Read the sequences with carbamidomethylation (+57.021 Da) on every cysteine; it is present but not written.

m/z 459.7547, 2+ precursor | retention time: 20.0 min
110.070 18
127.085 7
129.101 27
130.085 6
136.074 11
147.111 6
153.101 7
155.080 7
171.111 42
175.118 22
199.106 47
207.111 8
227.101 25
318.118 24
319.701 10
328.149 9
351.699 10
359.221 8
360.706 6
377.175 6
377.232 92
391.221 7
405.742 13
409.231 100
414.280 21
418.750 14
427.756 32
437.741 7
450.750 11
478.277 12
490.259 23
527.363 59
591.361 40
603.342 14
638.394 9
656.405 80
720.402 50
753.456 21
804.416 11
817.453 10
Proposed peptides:
- TPELM[Oxidation]R[Dimethyl]K (90%)
Theoretical neutral mass: 917.5004 Da
Cleavages seen: 5 of 6
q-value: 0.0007
Species: Flavobacterium johnsoniae
Order not shown by the fragments: M5-R6
Ion assignments: 129.101 = y1-H2O | 130.085 = y1-NH3 | 147.111 = y1 | 171.111 = a2 | 199.106 = b2 | 328.149 = b3 | 351.699 = y5-H2O^2 | 360.706 = y5^2 | 377.232 = y6-CH4SO^2 | 409.231 = y6^2 | 414.280 = y3-CH4SO | 427.756 = precursor-CH4SO^2 | 450.750 = precursor-H2O^2 | 478.277 = y3 | 527.363 = y4-CH4SO | 591.361 = y4 | 656.405 = y5-CH4SO | 720.402 = y5 | 753.456 = y6-CH4SO | 817.453 = y6

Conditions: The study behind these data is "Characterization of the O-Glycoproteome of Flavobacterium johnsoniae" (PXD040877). Source species: Flavobacterium johnsoniae UW101. Conditions of this sample: strain: UW101; material: soluble fraction; extract: SDS-PAGE gel bands, trypsin digest. Cleavage enzyme: trypsin. Data acquired on Orbitrap Fusion Lumos.